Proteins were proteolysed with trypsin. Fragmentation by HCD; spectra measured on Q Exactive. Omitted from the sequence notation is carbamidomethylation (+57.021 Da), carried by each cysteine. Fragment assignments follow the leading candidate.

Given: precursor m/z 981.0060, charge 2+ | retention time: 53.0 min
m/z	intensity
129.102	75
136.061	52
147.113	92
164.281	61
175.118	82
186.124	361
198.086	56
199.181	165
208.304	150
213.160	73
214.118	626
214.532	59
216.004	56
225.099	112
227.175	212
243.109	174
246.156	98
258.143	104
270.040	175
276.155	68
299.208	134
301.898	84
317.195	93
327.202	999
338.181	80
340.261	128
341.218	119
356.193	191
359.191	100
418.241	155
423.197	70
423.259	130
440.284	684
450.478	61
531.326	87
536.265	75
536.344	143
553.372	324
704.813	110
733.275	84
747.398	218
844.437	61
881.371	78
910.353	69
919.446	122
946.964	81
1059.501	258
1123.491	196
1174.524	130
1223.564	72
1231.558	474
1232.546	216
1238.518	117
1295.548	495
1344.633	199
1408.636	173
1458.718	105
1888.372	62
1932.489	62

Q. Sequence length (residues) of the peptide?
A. Residues: 19.

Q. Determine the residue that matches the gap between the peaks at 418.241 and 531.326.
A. Peak-to-peak difference 113.085; matches leucine or isoleucine (L/I), residue mass 113.084.

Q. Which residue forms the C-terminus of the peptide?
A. R, arginine.

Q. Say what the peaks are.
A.
y1 175.118
a2 186.124
IL-CO internal 199.181
VI internal 213.160
b2 214.118
IL internal 227.175
y2 246.156
a3 299.208
y3 317.195
b3 327.202
ILL internal 340.261
y4 418.241
b4-NH3 423.259
b4 440.284
y5 531.326
b5-NH3 536.344
b5 553.372
y14 2+ 704.813
y7 747.398
y9 919.446
y11-CH4SO 1059.501
y11 1123.491
y12-CH4SO 1174.524
y13-CH4SO 1231.558
y12 1238.518
y13 1295.548
y14-CH4SO 1344.633
y14 1408.636

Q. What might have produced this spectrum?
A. NVILLIGDGM(+15.99)GDSEITAAR
Estimated confidence: near certain, 99%

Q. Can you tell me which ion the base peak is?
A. The peak at m/z 327.202 belongs to b3, i.e. the first 3 residues (NVI), charge 1+.